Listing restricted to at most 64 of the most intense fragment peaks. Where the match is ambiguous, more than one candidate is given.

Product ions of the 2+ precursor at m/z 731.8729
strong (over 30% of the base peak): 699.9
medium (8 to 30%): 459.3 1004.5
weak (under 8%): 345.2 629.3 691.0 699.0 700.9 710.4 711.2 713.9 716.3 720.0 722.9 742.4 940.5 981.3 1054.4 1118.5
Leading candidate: [TMT6plex]-DHFLM[Oxidation]DGQVR (prob. 99%)
Modifications: a TMT 6/10/11-plex tag on the N-terminus and oxidation on M5; Mass error: +5.1 ppm; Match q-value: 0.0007; Protein: Semaphorin-4B (SEMA4B, Q9NPR2); Species: Homo sapiens; Precursor neutral mass: 1461.731 Da; Order not fixed by the main ion series: H2-F3, M5-D6, G7-R10
Peak labels: y4 at 459.3; y9 at 1118.5; b1 at 345.2; b3 at 629.3; b4 at 742.4; b6 at 1004.5; precursor-18^2 at 722.9

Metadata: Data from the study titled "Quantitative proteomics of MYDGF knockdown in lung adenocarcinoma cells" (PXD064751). Sample species: Homo sapiens. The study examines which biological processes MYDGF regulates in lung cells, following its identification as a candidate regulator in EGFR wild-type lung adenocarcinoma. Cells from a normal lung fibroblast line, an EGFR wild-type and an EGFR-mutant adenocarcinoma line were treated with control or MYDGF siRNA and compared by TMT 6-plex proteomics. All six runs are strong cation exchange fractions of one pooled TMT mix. Enzyme: trypsin. Instrument and fragmentation method: Orbitrap Fusion Lumos, CID. Fragments were measured at unit resolution, so match them within 0.5 m/z.